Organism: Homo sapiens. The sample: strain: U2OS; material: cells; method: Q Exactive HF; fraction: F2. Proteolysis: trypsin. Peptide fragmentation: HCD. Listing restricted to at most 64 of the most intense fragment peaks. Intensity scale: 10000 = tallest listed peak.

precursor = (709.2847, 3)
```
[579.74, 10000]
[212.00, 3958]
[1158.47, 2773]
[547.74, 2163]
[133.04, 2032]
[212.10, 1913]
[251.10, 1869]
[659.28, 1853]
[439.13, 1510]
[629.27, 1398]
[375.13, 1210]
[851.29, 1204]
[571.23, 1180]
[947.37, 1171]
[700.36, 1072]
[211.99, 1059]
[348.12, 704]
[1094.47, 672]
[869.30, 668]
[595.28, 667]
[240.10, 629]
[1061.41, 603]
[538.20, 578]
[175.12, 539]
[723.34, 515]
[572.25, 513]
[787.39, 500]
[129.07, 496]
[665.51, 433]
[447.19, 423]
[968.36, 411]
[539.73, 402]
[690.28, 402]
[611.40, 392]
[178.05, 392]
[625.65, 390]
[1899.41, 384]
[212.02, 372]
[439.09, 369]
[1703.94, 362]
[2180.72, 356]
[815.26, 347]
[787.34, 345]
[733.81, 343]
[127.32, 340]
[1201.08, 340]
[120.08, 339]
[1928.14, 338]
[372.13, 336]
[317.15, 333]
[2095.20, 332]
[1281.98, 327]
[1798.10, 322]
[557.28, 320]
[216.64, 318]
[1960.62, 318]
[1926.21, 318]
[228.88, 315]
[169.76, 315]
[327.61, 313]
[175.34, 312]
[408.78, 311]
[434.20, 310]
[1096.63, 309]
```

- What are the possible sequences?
  DYC(+57.02)VDSEVPNC(+57.02)QSSYM(+15.99)R, very strong

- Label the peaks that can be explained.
  133.04 -> immonium C(cam), 175.12 -> y1, 212.10 -> internal PN, 251.10 -> a2, 372.13 -> internal PNC(+57.02), 375.13 -> internal C(+57.02)VD, 439.13 -> b3, 538.20 -> b4, 547.74 -> y9-CH4SO++, 571.23 -> y9-NH3++, 572.25 -> y4, 579.74 -> y9++, 595.28 -> y5-CH4SO, 629.27 -> y10++, 659.28 -> y5, 723.34 -> y6-CH4SO, 787.34 -> y6, 851.29 -> b7-H2O, 869.30 -> b7, 947.37 -> y7, 968.36 -> b8, 1061.41 -> y8, 1094.47 -> y9-CH4SO, 1158.47 -> y9

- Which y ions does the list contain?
  y1, y4, y5, y6, y7, y8, y9 and y10.

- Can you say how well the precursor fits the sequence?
  That is an error of +6.4 ppm, since the calculated m/z is 709.2802.

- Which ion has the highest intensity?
  The ion y9++ gives the peak at m/z 579.74; it corresponds to the last 9 residues (PNCQSSYMR), charge 2+.

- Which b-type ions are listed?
  b3, b4, b7 and b8.